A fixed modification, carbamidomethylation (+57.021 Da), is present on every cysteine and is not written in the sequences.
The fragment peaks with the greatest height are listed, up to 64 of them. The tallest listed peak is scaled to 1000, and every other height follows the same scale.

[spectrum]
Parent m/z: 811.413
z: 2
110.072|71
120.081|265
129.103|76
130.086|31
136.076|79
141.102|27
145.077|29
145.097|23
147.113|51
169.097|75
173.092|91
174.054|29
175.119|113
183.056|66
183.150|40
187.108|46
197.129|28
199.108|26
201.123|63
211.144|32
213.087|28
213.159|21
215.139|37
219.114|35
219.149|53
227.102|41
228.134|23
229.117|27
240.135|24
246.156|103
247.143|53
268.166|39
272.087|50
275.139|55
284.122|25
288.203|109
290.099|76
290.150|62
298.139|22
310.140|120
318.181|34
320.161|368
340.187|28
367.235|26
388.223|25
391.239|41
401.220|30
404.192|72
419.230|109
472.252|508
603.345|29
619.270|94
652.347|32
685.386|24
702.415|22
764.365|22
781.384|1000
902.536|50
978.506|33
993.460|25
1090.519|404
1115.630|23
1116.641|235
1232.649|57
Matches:
1) TAFVLPPDPPDPEAR [99%]
Mods: none
Calculated monoisotopic mass: 1620.8148 Da
Share of listed intensity explained: 66%
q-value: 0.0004
Peak labels: 120.08 is immonium F, 145.10 is a_2, 173.09 is b_2, 175.12 is y_1, 183.15 is internal-LP-CO, 199.11 is internal-PE-CO, 211.14 is internal-LP, 213.09 is internal-PD, 213.16 is internal-VL, 219.11 is internal-AF, 219.15 is internal-FV-CO, 227.10 is internal-PE, 246.16 is y_2, 247.14 is internal-FV, 298.14 is internal-PEA, 310.14 is internal-PPD, 318.18 is internal-AFV, 320.16 is b_3, 401.22 is b_4-H2O, 419.23 is b_4, 472.25 is y_4, 619.27 is internal-PPDPPD, 764.37 is y_7-NH3, 781.38 is y_7, 993.46 is y_9, 1090.52 is y_10

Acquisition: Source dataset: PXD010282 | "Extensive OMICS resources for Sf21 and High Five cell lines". Species listed for the study: Spodoptera frugiperda and Trichoplusia ni. Experimental condition: strain: Sf21; material: cells; extract: tryptic peptides, high pH reversed-phase prefractionated; method: MaxQuant Andromeda peak list, HCD FTMS. Digest: trypsin. Charge deconvolution was applied to those fragments whose charge was readable.